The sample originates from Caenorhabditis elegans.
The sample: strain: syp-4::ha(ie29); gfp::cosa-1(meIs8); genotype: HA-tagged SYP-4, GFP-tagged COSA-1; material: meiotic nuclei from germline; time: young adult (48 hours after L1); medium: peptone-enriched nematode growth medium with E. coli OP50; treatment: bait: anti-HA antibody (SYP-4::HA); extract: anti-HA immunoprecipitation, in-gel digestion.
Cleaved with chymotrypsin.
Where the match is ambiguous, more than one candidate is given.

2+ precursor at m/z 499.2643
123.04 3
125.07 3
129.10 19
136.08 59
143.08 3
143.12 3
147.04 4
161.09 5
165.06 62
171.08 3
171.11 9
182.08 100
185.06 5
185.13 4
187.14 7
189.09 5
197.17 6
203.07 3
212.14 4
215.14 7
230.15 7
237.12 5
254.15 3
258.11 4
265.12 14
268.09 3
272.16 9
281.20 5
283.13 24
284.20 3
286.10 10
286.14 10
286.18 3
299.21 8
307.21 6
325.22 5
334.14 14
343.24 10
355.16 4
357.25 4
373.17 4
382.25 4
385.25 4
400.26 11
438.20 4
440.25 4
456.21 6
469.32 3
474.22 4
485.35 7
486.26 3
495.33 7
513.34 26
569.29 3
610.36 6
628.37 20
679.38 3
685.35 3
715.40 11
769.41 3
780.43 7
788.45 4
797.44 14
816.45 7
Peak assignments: 136.08 imm. Y, 143.12 internal-IG-CO, 161.09 internal-ST-CO, 171.08 internal-ST-H2O, 171.11 internal-IG, 182.08 y1, 185.06 internal-DS-H2O, 187.14 internal-TI-CO, 189.09 internal-ST, 203.07 internal-DS, 212.14 b2-H2O, 215.14 internal-TI, 230.15 b2, 254.15 internal-TIG-H2O, 265.12 y2-H2O, 272.16 internal-TIG, 283.13 y2, 284.20 internal-IGL, 286.14 internal-GLD, 325.22 b3-H2O, 343.24 b3, 373.17 internal-GLDS, 382.25 b4-H2O, 385.25 internal-TIGL, 400.26 b4, 485.35 a5, 495.33 b5-H2O, 513.34 b5, 610.36 b6-H2O, 628.37 b6, 715.40 b7, 788.45 a8, 816.45 b8
Putative peptide: KTIGLDSTY [0.99]
PTMs: none; Chemical formula: C44H72N10O16; Precursor error: +1.3 ppm; Matched intensity: 64%; Observed mass: 996.514 Da